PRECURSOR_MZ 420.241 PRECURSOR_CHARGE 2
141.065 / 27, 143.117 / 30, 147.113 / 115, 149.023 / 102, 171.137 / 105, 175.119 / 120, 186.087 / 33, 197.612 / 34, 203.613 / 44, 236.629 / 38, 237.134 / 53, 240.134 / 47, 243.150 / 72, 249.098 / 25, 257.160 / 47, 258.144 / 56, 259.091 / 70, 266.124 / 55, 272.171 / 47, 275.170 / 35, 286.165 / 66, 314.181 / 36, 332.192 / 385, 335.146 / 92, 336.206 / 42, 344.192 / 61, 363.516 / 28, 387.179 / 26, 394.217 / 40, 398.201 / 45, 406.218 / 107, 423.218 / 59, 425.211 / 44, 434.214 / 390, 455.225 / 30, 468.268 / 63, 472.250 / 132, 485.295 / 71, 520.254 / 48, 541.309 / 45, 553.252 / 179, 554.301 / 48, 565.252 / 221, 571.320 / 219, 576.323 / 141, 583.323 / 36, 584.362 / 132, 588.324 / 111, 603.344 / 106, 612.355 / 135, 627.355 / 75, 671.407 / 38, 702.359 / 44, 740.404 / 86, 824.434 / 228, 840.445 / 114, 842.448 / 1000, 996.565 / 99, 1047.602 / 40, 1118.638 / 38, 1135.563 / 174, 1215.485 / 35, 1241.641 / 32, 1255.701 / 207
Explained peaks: 332.192 is y3, 147.113 is y1, 603.344 is y6, 740.404 is y7, 258.144 is y2-NH3, 237.134 is b2, 257.160 is y2-H2O, 314.181 is y3-H2O, 275.170 is y2
Ranked matches: {"VHSLAGQK": "highly likely, 90%"}
PTMs: none | Elemental formula: C36H62N12O11 | Calculated mass: 838.4661 Da | Cleavages seen: 5 of 7 | Protein: Partitioning defective 3 homolog B (PARD3B, Q8TEW8) | Species: Homo sapiens

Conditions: The biological material was derived from Homo sapiens. Recorded for this sample: material: kidney glomeruli (laser-microdissected, FFPE biopsy); clinical group: membranous nephropathy. The sample was digested using trypsin. Mass spectrometer: Q Exactive.